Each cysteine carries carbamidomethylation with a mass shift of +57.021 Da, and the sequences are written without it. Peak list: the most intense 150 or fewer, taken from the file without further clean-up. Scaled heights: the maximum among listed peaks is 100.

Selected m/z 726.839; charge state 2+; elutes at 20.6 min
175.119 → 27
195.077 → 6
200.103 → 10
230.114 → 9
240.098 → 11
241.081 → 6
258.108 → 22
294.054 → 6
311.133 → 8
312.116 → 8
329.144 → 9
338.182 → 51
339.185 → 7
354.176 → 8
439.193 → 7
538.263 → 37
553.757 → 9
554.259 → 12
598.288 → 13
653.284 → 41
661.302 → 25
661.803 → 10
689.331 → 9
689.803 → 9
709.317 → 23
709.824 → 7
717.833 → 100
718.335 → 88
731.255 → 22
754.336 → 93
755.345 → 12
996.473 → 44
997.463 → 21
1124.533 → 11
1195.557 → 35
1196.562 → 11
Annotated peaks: 175.119 y(1), 200.103 int AQ, 230.114 a(2), 240.098 b(2)-H2O, 241.081 b(2)-NH3, 258.108 b(2), 311.133 b(3)-H2O, 312.116 b(3)-NH3, 329.144 b(3), 338.182 y(2), 339.185 y(2) isotope, 439.193 b(4)-H2O, 538.263 y(4), 554.259 y(8)-NH3^2, 598.288 y(9)^2, 653.284 y(5), 717.833 precursor-H2O^2, 718.335 precursor-H2O^2 isotope, 754.336 y(6), 755.345 y(6) isotope, 996.473 y(7), 1124.533 y(8)
Peptide: QEAQK(+114.04)TDAEYR, 0.99
Elemental formula: C59H93N19O24
Calculated mass: 1451.6641 Da
Intensity explained: 76%
Bond coverage: 8 of 10
Species: Mus musculus
Stretches of unproven order: Q1-E2, A8-E9

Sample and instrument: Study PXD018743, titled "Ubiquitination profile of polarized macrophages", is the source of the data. Origin (species): Mus musculus. Conditions of this sample: material: macrophages; treatment: lipopolysaccharide; extract: K-ε-GG ubiquitin remnant peptide enrichment. The proteins had been digested by trypsin. Fragmentation was carried out by HCD, with Q Exactive as the instrument.